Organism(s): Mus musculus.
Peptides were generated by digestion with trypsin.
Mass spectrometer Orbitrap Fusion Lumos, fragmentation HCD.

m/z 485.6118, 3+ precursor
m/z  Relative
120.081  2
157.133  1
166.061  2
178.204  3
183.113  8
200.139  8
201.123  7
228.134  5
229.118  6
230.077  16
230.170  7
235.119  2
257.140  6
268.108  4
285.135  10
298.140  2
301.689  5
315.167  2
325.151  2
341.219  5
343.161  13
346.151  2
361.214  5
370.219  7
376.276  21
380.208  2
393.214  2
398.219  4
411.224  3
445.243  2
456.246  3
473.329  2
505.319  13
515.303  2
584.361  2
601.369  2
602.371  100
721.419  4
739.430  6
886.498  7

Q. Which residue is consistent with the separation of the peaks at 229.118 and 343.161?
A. Observed 114.043, residue mass 114.043, matched to asparagine (N).

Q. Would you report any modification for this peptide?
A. Reportable modification: yes; a TMT 6/10/11-plex tag on K10.

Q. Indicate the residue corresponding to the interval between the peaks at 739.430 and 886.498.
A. A difference of 147.068 is observed; it matches phenylalanine (F), residue mass 147.068.

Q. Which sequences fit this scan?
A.
1) LDNLIFHPEK[+229.1629]	99%

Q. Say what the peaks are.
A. immonium F 120.081, internal-NL-CO 200.139, a2 201.123, internal-NL 228.134, b2 229.118, internal-DN 230.077, whole tag 230.170, internal-HP 235.119, internal-FH-CO 257.140, internal-FH 285.135, y3 2+ 301.689, a3 315.167, b3-H2O 325.151, internal-NLI 341.219, b3 343.161, y4-H2O 2+ 361.214, y4 2+ 370.219, y1 376.276, internal-IFH 398.219, b4 456.246, y2 505.319, y3-H2O 584.361, y3 602.371, y4-H2O 721.419, y4 739.430, y5 886.498

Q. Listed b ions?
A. b2, b3 and b4.